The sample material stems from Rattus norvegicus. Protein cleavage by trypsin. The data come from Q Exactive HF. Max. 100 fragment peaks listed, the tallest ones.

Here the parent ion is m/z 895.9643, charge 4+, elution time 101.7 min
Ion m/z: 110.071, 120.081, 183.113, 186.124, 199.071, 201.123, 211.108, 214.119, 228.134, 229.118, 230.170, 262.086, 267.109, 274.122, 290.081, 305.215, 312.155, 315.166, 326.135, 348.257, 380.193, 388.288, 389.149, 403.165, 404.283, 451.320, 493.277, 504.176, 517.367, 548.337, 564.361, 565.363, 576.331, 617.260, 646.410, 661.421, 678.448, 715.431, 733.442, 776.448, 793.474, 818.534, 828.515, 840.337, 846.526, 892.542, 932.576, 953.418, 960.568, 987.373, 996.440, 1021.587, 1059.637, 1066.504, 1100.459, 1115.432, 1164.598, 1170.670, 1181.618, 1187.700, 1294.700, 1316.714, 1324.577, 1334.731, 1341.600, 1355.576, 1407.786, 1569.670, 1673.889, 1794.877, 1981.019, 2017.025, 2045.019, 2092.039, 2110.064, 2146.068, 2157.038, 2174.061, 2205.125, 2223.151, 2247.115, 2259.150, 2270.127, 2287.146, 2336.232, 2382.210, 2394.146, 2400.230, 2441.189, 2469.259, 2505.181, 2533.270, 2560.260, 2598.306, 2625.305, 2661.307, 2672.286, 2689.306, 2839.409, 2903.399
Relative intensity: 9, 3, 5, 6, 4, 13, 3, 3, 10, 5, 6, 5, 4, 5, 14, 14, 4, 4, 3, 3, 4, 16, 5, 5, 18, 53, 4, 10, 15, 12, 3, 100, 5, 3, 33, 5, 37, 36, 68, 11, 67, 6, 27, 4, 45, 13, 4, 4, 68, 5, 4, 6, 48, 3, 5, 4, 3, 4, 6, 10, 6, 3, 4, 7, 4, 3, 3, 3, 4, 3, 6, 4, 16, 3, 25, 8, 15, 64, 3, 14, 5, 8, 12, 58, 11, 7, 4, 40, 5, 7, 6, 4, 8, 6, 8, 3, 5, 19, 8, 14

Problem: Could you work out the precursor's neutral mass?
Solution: In daltons, 3579.828, from (m/z − 1.00728) × 4.

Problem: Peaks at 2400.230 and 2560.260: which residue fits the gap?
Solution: It works out to 160.030, which fits cysteine (C) with carbamidomethylation (residue mass 160.031).

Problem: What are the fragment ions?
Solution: y1 (451.320); y2 (565.363); y3 (678.448); y4 (793.474); y5 (892.542); y6 (1021.587); y7 (1181.618); y8 (1294.700); y9 (1407.786); y11 (1673.889); y16 (2247.115); y17 (2394.146); b1 (404.283); b2 (517.367); b3 (646.410); b4 (733.442); b5 (846.526); b6 (960.568); b7 (1059.637); b8 (1187.700); b9 (1334.731); b13 (1794.877); b15 (2045.019); b16 (2174.061); b17 (2287.146); b18 (2400.230); b19 (2560.260); b20 (2689.306); b22 (2903.399); y2-NH3 (548.337); y3-NH3 (661.421); y4-NH3 (776.448); y7-NH3 (1164.598); y18-NH3 (2505.181); b4-H2O (715.431); b5-H2O (828.515); b8-NH3 (1170.670); b9-H2O (1316.714); b15-CH4SO (1981.019); b16-CH4SO (2110.064); b16-NH3 (2157.038); b17-CH4SO (2223.151); b17-NH3 (2270.127); b18-CH4SO (2336.232); b18-H2O (2382.210); b20-CH4SO (2625.305); b20-NH3 (2672.286); b22-CH4SO (2839.409); a5 (818.534); a6 (932.576); a15 (2017.025); a16 (2146.068); a17 (2259.150); a20 (2661.307); internal SI-H2O (183.113); internal NV-CO (186.124); internal SI (201.123); internal EV-H2O (211.108); internal NV (214.119); internal IN (228.134); internal EV (229.118); internal C[Carbamidomethyl]E-CO (262.086); internal HE (267.109); internal LC[Carbamidomethyl] (274.122); internal C[Carbamidomethyl]E (290.081); internal SIN (315.166); internal LHE (380.193); internal C[Carbamidomethyl]EV (389.149); internal LC[Carbamidomethyl]E (403.165); internal LHEI (493.277); internal C[Carbamidomethyl]EVD (504.176); immonium H (110.071); intact tag (305.215)

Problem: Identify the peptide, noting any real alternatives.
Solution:
  [TMTpro]-VLESINVQM[Oxidation]DEDTLHEILC[Carbamidomethyl]EVDLNK[TMTpro] (near certain, 99%)

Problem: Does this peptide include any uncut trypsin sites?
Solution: It has none.

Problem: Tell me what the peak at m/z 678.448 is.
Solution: The peak at m/z 678.448 comes from y3, that is, the last 3 residues (LNK), charge 1+.